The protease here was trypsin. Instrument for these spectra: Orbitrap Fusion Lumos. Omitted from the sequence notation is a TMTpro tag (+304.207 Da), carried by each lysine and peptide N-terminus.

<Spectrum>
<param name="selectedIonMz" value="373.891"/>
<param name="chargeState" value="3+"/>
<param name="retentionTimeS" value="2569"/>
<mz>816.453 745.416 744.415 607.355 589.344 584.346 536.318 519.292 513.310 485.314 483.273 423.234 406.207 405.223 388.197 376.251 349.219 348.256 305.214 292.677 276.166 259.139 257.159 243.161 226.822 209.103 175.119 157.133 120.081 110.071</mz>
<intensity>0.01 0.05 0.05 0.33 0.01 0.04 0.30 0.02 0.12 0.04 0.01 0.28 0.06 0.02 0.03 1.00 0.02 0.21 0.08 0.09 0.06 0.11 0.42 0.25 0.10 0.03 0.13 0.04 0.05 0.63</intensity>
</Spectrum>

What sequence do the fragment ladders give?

For the precursor at m/z 373.891 in charge state 3+, the neutral mass is 1118.651 Da.

From a start of water plus a proton (19.018), the y ions read from the C-terminal end:
y1 175.119: +156.101 = R
y2 276.166: +101.047 = T
y3 423.234: +147.068 = F
y4 536.318: +113.084 = L/I
y5 607.355: +71.037 = A
y6 744.415: +137.060 = H
Subtracting the last y ion from MH+: 375.24 = A with the terminal +304.21

Starting from a proton (1.007), the b series reads from the N-terminus:
b1 376.251: +375.244 = A with the terminal +304.21
b2 513.310: +137.059 = H
b3 584.346: +71.036 = A

The spectrum is assigned to AHALFTR, calculated mass 1118.652 Da. These steps cannot tell L from I.

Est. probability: 99%
Matched peaks: 175.119 -> y1; 276.166 -> y2; 423.234 -> y3; 536.318 -> y4; 607.355 -> y5; 744.415 -> y6; 376.251 -> b1; 513.310 -> b2; 257.159 -> b2(2+); 584.346 -> b3; 292.677 -> b3(2+); 349.219 -> b4(2+); 259.139 -> y2-NH3; 405.223 -> y3-H2O; 406.207 -> y3-NH3; 519.292 -> y4-NH3; 589.344 -> y5-H2O; 348.256 -> a1; 485.314 -> a2; 209.103 -> int. HA; 110.071 -> immonium H; 120.081 -> immonium F; 305.214 -> intact tag